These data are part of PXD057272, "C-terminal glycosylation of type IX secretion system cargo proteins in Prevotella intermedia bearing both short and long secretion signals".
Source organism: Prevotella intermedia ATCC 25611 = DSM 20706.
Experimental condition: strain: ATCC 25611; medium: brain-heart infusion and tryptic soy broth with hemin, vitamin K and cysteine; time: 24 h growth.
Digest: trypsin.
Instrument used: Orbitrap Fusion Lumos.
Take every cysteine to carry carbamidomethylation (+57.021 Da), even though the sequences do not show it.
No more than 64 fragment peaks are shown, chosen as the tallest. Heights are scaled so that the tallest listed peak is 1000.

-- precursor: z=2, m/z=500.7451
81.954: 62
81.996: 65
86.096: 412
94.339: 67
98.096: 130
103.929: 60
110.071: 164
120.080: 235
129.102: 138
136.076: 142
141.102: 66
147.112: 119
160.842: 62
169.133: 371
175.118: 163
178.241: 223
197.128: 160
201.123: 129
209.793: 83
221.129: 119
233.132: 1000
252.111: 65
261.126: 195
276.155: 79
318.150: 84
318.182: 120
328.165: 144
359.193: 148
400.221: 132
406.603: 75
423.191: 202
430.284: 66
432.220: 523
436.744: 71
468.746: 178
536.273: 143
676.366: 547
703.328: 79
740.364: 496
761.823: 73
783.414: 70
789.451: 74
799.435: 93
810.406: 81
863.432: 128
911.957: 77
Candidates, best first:
#1 M(ox)LGFLM(ox)EK (99%)
PTMs: oxidation on M1 and oxidation on M6
Chemical formula: C44H73N9O13S2
Monoisotopic mass: 999.4769 Da
From protein: Phosphoglycerate kinase (pgk, A0A2G9IDY9)
Position in protein: 186-193
Order taken from the database: M1-L2
Peak labels: y1 +K 147.112, y2 +E 276.155, y3 +M(ox) 423.191, y4 +L 536.273, y6 +GF 740.364, b2 +M(ox)L 261.126, b3 +G 318.150, y1-H2O 129.102, y3-CH4SO 359.193, y6-CH4SO 676.366, y7-CH4SO 789.451, b2-CH4SO 197.128, a2 233.132, prec-CH4SO++ 468.746, int LGF 318.182, immonium L/I 86.096, immonium F 120.080